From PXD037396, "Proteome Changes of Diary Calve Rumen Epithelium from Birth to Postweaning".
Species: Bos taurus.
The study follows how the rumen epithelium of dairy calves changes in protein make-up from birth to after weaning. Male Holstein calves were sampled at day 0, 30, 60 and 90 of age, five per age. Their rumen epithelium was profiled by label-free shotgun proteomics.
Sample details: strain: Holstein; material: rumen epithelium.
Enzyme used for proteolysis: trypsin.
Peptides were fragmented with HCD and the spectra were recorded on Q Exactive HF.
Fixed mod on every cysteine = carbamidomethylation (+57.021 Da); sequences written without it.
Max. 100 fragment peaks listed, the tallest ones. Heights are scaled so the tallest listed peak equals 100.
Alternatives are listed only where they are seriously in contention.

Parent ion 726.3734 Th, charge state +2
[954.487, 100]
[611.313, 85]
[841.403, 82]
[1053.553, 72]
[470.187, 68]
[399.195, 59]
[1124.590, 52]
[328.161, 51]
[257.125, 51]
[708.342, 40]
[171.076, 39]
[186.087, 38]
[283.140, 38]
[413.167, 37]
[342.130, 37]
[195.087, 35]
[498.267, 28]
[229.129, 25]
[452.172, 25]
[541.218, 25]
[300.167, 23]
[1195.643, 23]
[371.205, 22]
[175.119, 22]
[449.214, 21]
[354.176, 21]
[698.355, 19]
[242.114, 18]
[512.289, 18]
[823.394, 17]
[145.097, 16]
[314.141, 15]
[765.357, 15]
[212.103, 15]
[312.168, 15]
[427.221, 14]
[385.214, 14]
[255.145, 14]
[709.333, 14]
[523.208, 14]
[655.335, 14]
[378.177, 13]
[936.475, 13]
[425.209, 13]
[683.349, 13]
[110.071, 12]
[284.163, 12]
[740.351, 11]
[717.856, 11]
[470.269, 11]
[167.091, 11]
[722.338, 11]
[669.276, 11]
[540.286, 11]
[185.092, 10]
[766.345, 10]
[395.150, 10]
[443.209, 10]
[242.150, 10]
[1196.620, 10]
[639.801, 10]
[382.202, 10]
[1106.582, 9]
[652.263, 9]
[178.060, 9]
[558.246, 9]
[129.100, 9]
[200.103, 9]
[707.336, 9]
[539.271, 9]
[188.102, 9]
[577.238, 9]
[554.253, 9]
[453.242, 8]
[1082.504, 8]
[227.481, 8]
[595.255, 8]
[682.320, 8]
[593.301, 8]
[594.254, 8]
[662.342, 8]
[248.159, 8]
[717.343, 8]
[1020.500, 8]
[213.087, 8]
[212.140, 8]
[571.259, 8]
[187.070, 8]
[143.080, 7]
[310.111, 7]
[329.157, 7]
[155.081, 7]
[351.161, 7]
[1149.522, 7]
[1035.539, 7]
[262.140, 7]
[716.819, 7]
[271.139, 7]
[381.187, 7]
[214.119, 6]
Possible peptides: {"AGGAAAVITEPEHTK": 0.99}
Bond coverage: 11 of 14
Protein's organism: Bos taurus
Residues whose order the peaks leave open: A1-G2, P11-E12, T14-K15
Peak assignments: y8 (954.487), y5 (611.313), y7 (841.403), y9 (1053.553), b6 (399.195), y10 (1124.590), b5 (328.161), b4 (257.125), b3 (186.087), b7 (498.267), a4 (229.129), a5 (300.167), y11 (1195.643), a6 (371.205), y7-H2O (823.394), y3 (385.214), y8-H2O (936.475), imm(H) (110.071), y6 (740.351), p-NH3++ (717.856), a7 (470.269), y6-H2O (722.338), internal AAV (242.150), y10-H2O (1106.582), y1-H2O (129.100), internal GAA (200.103), y5-H2O (593.301), y13++ (662.342), y2 (248.159), internal AA (143.080), y9-H2O (1035.539), internal GAAA (271.139), b6-H2O (381.187), internal AAA (214.119)